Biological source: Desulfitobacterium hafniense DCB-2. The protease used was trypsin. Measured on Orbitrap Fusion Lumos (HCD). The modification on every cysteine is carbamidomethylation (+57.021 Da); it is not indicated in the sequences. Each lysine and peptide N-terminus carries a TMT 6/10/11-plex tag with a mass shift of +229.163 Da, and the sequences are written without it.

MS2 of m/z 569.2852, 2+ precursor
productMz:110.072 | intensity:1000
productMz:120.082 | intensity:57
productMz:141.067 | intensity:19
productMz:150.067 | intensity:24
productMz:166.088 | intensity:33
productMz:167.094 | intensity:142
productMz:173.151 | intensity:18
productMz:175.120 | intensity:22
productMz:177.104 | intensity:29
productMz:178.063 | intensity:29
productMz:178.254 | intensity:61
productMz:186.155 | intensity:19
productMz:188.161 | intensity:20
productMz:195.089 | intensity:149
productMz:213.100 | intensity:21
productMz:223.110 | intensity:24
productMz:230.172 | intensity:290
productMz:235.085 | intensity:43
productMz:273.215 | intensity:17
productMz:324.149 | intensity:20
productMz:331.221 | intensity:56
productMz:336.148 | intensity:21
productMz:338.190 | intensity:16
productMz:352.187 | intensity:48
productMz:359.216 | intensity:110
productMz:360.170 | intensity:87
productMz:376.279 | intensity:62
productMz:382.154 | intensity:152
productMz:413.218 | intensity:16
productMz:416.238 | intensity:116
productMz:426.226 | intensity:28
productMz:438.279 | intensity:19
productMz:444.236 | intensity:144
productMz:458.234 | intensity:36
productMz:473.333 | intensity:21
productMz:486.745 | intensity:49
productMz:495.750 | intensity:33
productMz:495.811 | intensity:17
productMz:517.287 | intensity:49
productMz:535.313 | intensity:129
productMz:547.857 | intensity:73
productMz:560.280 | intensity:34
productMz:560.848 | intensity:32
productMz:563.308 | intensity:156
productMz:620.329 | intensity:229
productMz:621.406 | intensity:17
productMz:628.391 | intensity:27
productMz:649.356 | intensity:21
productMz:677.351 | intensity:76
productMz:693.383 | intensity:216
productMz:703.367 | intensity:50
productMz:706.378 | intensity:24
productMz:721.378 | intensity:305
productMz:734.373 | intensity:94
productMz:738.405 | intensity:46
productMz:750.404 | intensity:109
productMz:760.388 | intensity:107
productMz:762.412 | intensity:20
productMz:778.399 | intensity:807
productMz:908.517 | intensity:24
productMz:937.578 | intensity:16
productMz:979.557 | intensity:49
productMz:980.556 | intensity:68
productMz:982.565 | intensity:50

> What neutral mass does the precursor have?
The m/z less the proton mass (1.00728), all multiplied by 2, is 1136.556 Da.

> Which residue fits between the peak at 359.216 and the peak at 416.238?
The gap is 57.022, which matches glycine (G), residue mass 57.021.

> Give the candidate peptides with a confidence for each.
EGFGTGHGF 99%

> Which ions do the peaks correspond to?
* 166.088 = y1
* 223.110 = y2
* 360.170 = y3
* 359.216 = b1
* 416.238 = b2
* 563.308 = b3
* 620.329 = b4
* 721.378 = b5
* 778.399 = b6
* 458.234 = b7²⁺
* 486.745 = b8²⁺
* 703.367 = b5-H2O
* 760.388 = b6-H2O
* 331.221 = a1
* 535.313 = a3
* 693.383 = a5
* 750.404 = a6
* 560.280 = prec-H2O²⁺
* 167.094 = int. GH-CO
* 195.089 = int. GH
* 110.072 = imm H
* 120.082 = imm F
* 230.172 = tag ion

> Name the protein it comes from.
Anaerobic ribonucleoside-triphosphate reductase (Dhaf_0351, B8G1P5), residues 189 to 197.

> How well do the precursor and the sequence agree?
m/z calculated: 569.2800. Resulting error: +9.2 ppm.